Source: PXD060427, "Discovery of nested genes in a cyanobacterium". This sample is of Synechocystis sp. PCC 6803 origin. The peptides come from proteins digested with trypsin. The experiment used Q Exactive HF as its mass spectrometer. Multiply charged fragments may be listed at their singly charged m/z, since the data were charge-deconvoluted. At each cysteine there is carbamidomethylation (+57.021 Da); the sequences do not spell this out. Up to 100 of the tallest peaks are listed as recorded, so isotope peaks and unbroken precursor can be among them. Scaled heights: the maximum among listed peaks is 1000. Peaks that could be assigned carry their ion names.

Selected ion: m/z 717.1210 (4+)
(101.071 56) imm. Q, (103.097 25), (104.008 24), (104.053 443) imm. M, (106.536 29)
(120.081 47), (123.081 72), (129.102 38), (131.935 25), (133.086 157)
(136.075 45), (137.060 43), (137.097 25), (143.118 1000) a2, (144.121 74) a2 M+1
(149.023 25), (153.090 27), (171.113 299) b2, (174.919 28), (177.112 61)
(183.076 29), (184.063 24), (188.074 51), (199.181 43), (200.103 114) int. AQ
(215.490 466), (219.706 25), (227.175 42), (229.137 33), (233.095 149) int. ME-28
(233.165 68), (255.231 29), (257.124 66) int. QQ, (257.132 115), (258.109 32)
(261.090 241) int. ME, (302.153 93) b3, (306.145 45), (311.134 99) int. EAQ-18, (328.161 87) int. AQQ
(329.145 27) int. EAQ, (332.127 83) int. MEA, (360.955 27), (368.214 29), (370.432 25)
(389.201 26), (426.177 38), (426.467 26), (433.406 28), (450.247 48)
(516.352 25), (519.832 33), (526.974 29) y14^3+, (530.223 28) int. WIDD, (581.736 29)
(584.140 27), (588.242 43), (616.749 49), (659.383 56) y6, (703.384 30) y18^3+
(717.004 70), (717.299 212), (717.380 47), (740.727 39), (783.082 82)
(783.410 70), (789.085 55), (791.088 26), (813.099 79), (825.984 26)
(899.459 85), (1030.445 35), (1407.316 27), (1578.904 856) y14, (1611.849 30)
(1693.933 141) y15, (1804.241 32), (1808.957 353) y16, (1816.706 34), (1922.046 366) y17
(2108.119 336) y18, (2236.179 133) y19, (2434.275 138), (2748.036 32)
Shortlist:
1. GIMEAQQWIDDPKNRPEVVQIVSGR	very likely
Modified residues: none | Chemical formula: C124H201N37O39S | Calculated monoisotopic mass: 2864.4603 Da | Mass error: -1.9 ppm | Bonds covered: 9 of 24 | Protein: Bicarbonate-binding protein CmpA (cmpA, Q55460) | Order not fixed by the main ion series: G1-I2, E4-Q6, P12-V19, Q20-R25